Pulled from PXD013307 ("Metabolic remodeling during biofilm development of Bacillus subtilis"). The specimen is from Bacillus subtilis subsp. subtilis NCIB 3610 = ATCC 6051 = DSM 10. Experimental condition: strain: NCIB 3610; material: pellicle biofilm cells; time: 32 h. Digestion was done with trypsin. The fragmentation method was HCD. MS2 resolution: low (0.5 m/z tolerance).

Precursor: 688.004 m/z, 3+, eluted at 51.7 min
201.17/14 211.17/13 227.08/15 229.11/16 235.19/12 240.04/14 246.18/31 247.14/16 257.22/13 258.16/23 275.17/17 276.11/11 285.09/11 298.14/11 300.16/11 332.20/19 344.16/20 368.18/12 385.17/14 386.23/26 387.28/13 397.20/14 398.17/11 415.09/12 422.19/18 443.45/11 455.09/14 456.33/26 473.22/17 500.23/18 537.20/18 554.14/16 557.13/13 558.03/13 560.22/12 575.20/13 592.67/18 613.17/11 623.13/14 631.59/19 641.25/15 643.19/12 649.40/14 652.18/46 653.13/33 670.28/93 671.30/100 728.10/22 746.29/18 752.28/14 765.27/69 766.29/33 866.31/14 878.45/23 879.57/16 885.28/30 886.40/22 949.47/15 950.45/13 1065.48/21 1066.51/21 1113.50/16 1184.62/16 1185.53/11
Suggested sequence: KQEPASEDLDALLDDFQK - confident
Molecular formula: C89H140N22O34 | Share of listed intensity explained: 39% | Bonds covered: 11 of 17 | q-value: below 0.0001 | Protein match: Adapter protein MecA 1 (mecA, P37958) | Protein's organism: Bacillus subtilis | Precursor neutral mass: 2060.990 Da | Residues whose order the peaks leave open: K1-E3, P4-A5, E7-D8, L9-D10, Q17-K18
Assignments: 765.27 y6, 652.18 y5, 766.29 y6 M+1, 885.28 b8, 386.23 b3, 878.45 y7, 537.20 y4, 422.19 y3, 592.67 b11^2, 275.17 y2, 229.11 a2, 1184.62 b11, 879.57 y7 M+1, 1113.50 b10, 554.14 b5, 949.47 y8, 641.25 b6, 240.04 b2-NH3, 649.40 b12^2, 752.28 b7-H2O, 257.22 b2 or y2-H2O, 557.13 b10^2, 368.18 b3-H2O, 1185.53 b11 M+1, 443.45 b8^2